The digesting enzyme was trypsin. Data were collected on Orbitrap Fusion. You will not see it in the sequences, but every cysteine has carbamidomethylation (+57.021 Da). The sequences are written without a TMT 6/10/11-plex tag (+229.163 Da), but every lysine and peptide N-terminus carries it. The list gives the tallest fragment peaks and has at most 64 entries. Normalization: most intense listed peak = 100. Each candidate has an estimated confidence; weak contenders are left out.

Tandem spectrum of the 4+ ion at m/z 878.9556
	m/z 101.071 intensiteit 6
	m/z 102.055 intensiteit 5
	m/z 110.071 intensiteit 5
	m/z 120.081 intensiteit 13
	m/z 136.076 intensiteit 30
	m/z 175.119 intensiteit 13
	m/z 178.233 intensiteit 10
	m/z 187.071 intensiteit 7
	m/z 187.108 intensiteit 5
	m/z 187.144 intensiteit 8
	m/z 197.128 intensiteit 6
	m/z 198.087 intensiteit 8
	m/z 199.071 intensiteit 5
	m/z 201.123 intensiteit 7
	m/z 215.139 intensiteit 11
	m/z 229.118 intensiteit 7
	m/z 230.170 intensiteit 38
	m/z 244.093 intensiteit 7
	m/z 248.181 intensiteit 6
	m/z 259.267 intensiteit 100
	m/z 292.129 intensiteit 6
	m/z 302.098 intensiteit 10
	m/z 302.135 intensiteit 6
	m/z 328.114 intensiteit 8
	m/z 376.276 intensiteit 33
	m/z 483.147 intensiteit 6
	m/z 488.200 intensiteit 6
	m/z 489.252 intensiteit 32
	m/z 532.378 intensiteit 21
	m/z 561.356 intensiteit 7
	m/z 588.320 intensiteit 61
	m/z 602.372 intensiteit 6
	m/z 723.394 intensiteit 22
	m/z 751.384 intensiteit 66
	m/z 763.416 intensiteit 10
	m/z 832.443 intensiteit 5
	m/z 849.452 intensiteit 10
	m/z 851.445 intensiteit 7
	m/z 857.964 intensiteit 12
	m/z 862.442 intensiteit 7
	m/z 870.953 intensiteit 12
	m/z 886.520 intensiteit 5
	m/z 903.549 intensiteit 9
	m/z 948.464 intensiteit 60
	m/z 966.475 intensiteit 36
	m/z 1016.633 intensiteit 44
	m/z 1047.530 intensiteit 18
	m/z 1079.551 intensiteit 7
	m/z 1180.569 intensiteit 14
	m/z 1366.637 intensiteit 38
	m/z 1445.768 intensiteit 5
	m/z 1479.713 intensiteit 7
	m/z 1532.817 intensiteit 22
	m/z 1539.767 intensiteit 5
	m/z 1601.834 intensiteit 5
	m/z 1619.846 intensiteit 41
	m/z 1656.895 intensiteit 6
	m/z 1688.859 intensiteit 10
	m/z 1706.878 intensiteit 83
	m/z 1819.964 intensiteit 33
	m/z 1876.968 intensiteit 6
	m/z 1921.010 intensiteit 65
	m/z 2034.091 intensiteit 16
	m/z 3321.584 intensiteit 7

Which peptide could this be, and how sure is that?
1. SGDVYQSVDADLITLSSSGQEDIEIEKR (0.99)

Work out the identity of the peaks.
[(1706.878, "y13"), (751.384, "b5"), (1921.010, "y15"), (588.320, "b4"), (948.464, "b7-H2O"), (1016.633, "y6"), (1619.846, "y12"), (1366.637, "b11"), (230.170, "whole tag"), (966.475, "b7"), (1819.964, "y14"), (489.252, "b3"), (136.076, "imm. Y"), (1532.817, "y11"), (723.394, "y10 2+"), (532.378, "y2"), (1047.530, "b8-H2O"), (2034.091, "y16"), (1180.569, "b9"), (175.119, "y1"), (215.139, "int. IT"), (1688.859, "y13-H2O"), (302.098, "int. DAD"), (903.549, "y5"), (187.144, "int. IT-CO"), (1479.713, "b12"), (229.118, "int. DL"), (201.123, "int. LS"), (187.071, "int. DA"), (101.071, "imm. Q"), (292.129, "int. YQ"), (302.135, "int. SVD"), (197.128, "int. IT-H2O"), (102.055, "imm. E"), (886.520, "y5-NH3"), (1601.834, "y12-H2O"), (187.108, "int. SV")]

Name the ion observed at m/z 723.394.
m/z 723.394 = y10 2+; the last 10 residues (GQEDIEIEKR), charge 2+.

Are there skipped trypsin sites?
No cut occurred after K27, so the count is 1.

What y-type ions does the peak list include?
y1, y2, y5, y6, y10, y11, y12, y13, y14, y15 and y16.

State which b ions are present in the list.
b3, b4, b5, b7, b9, b11 and b12.